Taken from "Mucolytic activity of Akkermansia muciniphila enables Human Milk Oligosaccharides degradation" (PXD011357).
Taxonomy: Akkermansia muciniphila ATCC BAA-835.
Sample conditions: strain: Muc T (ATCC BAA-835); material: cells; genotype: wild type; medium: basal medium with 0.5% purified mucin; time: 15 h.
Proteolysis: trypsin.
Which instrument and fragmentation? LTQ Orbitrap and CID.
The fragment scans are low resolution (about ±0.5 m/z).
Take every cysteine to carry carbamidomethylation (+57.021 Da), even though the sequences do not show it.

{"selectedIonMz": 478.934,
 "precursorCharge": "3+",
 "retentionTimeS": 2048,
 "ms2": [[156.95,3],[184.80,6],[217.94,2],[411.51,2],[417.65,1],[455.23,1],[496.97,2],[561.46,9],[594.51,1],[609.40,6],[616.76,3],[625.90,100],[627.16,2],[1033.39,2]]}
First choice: AIEEFSAIIKDAK (0.90)
Modifications: none; Molecular formula: C65H107N15O21; Share of listed intensity explained: 90%; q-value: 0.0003; Order taken from the database: A1-I2, F5-D11, A12-K13
Assignments: 217.94 -> y(2), 496.97 -> y(9)^2, 561.46 -> y(10)^2, 625.90 -> y(11)^2, 609.40 -> b(11)^2, 616.76 -> y(11)-18^2, 156.95 -> a(2)